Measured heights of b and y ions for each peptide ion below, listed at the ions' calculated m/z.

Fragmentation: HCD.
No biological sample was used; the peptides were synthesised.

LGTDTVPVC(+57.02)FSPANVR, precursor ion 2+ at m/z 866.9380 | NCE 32
171.113	2	b2+
175.119	2	y1+
272.160	2	b3+
274.187	1	y2+
387.187	7	b4+
388.230	1	y3+
459.267	1	y4+
475.729	1	y8++
488.235	4	b5+
525.263	2	y9++
556.320	6	y5+
573.790	6	y10++
587.304	3	b6+
623.324	1	y11++
643.352	5	y6+
684.356	1	b7+
790.421	5	y7+
950.451	9	y8+
1049.520	3	y9+
1146.572	100	y10+
1245.641	4	y11+
1346.688	2	y12+
1461.715	1	y13+

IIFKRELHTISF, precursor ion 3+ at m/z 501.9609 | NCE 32
166.086	100	y1+
227.175	34	b2+
253.118	64	y2+
519.316	30	b8++
565.819	4	y9++
569.840	50	b9++
626.382	17	b10++
639.354	22	y10++
669.898	11	b11++
695.896	11	y11++
787.482	2	b6+
900.567	2	b7+
1037.625	2	b8+

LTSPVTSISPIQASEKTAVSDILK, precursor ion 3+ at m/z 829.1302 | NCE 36
147.113	61	y1+
187.144	31	y3++
215.139	37	b2+
260.197	66	y2+
373.281	27	y3+
488.308	8	y4+
498.292	12	b5+
575.340	49	y5+
674.408	26	y6+
686.372	20	b7+
695.383	29	y13++
745.445	29	y7+
800.451	100	y15++
843.967	87	y16++
846.493	58	y8+
944.025	25	y18++
974.588	39	y9+
994.549	48	y19++
1103.631	9	y10+
1190.663	58	y11+
1261.700	67	y12+
1389.758	14	y13+
1599.895	52	y15+
1686.927	9	y16+

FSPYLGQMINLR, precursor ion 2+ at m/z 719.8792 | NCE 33
175.119	9	y1+
235.108	7	b2+
288.203	3	y2+
332.160	1	b3+
387.718	1	y6++
402.246	10	y3+
472.771	1	y8++
495.224	4	b4+
515.330	12	y4+
554.303	2	y9++
602.829	38	y10++
608.308	2	b5+
646.370	18	y5+
774.429	12	y6+
831.451	100	y7+
944.535	64	y8+
1107.598	21	y9+
1204.651	16	y10+
1291.683	1	y11+

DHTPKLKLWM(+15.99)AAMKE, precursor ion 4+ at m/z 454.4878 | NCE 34
148.060	81	y1+
239.620	2	y4++
253.093	100	b2+
276.155	69	y2+
290.148	2	b5++
346.690	6	b6++
348.656	2	y6++
354.141	52	b3+
373.882	8	b9+++
407.196	25	y3+
422.894	5	b10+++
446.573	7	b11+++
467.279	5	b8++
470.252	3	b12+++
478.233	25	y4+
549.270	29	y5+
560.319	5	b9++
562.286	7	y9++
618.828	4	y10++
669.355	3	b11++
692.373	15	b6+
696.305	3	y6+
704.874	3	b12++
731.401	2	y12++
882.385	2	y7+

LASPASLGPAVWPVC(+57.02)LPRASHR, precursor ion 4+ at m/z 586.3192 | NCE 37
175.119	19	y1+
185.128	9	b2+
272.160	4	b3+
312.178	1	y2+
362.204	2	y6++
369.213	2	b4+
398.217	2	y10+++
399.210	1	y3+
418.746	1	y7++
440.250	2	b5+
470.247	3	y4+
498.761	8	y8++
527.282	1	b6+
548.296	7	y9++
549.296	2	y14+++
568.303	1	y15+++
596.822	100	y10++
626.348	1	y5+
640.366	1	b7+
689.862	33	y11++
697.388	5	b8+
723.386	3	b21+++
723.401	3	y6+
739.396	8	y12++
774.914	6	y13++
794.441	1	b9+
823.441	8	y14++
836.485	1	y7+
851.952	9	y15++
865.478	3	b10+
908.494	2	y16++
952.010	1	y17++
964.546	1	b11+
987.528	1	y18++
996.516	1	y8+
1079.571	1	y20++
1095.584	1	y9+
1192.637	1	y10+

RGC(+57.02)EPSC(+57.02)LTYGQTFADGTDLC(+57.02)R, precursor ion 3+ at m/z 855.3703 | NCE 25
175.119	8	y1+
448.234	6	y3+
503.203	16	b4+
531.229	23	b9++
563.261	15	y4+
578.259	5	y10++
641.271	7	b11++
664.308	7	y5+
705.300	19	b12++
721.330	50	y6+
752.330	7	y13++
755.824	67	b13++
829.359	13	b14++
836.357	74	y7+
847.319	11	b7+
864.877	14	b15++
907.394	100	y8+
922.391	5	b16++
960.403	24	b8+
1054.462	77	y9+
1061.450	41	b9+
1155.510	48	y10+
1224.514	21	b10+
1281.535	24	b11+
1283.568	6	y11+
1340.590	29	y12+
1409.594	13	b12+
1503.653	7	y13+
1510.641	8	b13+

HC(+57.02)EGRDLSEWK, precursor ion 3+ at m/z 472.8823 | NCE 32
147.113	61	y1+
275.137	1	y4++
298.097	25	b2+
320.635	4	b5++
333.192	45	y2+
378.148	21	b6++
427.139	5	b3+
434.690	13	b7++
462.235	3	y3+
467.243	21	y7++
478.206	34	b8++
484.161	1	b4+
495.754	12	y8++
542.727	100	b9++
549.267	8	y4+
560.275	11	y9++
635.767	10	b10++
640.290	45	y10++
662.351	3	y5+
755.289	3	b6+
777.378	3	y6+
868.373	2	b7+
955.405	4	b8+
1084.448	21	b9+

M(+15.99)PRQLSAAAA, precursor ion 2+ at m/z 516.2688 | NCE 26
161.092	46	y2+
232.129	7	y3+
303.166	1	y4+
321.673	2	b5++
365.189	15	b6++
390.198	2	y5+
400.708	65	b7++
436.226	100	b8++
471.745	27	b9++
642.339	8	b5+
729.371	12	b6+
800.408	53	b7+
871.445	94	b8+
884.495	1	y9+
942.483	12	b9+

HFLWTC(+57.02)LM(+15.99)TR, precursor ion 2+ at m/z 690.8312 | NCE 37
175.119	22	y1+
276.167	7	y2+
285.135	100	b2+
398.219	11	b3+
696.317	2	y5+
797.364	7	y6+
983.444	12	y7+
1096.528	12	y8+

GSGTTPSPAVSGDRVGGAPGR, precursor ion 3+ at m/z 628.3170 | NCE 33
145.061	1	b2+
175.119	1	y1+
202.082	1	b3+
303.130	2	b4+
329.193	1	y3+
385.225	3	y8++
400.230	1	y4+
404.178	2	b5+
471.249	1	y10++
514.273	1	y6+
514.765	4	y11++
564.299	3	y12++
599.818	2	y13++
613.342	1	y7+
648.344	20	y14++
691.860	9	y15++
740.387	100	y16++
790.911	13	y17++
841.434	2	y18++
869.945	2	y19++